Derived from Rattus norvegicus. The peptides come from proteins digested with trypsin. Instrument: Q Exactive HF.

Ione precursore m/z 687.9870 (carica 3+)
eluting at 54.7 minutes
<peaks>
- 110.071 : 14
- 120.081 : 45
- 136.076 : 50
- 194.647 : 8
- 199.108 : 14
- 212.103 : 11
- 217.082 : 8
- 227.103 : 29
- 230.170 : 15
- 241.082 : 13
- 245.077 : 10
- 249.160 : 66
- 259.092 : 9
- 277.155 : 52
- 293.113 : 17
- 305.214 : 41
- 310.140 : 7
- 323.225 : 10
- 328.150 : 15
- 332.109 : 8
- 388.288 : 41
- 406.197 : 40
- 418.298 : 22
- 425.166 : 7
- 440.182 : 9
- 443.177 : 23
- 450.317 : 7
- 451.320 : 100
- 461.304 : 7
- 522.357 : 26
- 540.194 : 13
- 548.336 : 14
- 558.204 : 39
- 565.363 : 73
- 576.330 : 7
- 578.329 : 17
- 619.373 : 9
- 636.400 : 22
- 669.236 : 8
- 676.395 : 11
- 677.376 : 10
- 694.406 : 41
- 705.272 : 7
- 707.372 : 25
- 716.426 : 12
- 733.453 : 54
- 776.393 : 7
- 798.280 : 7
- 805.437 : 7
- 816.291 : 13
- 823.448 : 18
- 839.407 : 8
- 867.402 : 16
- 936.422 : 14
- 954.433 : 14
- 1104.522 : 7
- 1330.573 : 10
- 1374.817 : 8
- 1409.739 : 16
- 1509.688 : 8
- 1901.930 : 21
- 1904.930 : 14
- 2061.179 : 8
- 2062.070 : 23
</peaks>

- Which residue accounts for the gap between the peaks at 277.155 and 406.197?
  For a gap of 129.042, the match is glutamate (E), with residue mass 129.043.

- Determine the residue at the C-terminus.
  That is lysine (K).

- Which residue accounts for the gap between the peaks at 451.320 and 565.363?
  Gap of 114.043 observed, consistent with residue mass 114.043 for asparagine (N).

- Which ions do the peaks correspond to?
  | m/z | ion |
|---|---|
| 451.32 | y1 |
| 565.36 | y2 |
| 694.41 | y3 |
| 823.45 | y4 |
| 1509.69 | y10 |
| 277.16 | b2 |
| 406.20 | b3 |
| 548.34 | y2-17 |
| 676.40 | y3-18 |
| 677.38 | y3-17 |
| 805.44 | y4-18 |
| 249.16 | a2 |
| 199.11 | int(PE-28) |
| 217.08 | int(TD) |
| 227.10 | int(PE) |
| 241.08 | int(EE-18) |
| 245.08 | int(DE) |
| 259.09 | int(EE) |
| 293.11 | int(YE) |
| 310.14 | int(PET-18) |
| 328.15 | int(PET) |
| 332.11 | int(TDD) |
| 440.18 | int(YEF) |
| 443.18 | int(PETD) |
| 558.20 | int(PETDD) |
| 120.08 | imm(F) |
| 136.08 | imm(Y) |
| 305.21 | intact tag |

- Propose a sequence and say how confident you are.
  #1 IYEFPETDDEEENK[TMTpro] [99%]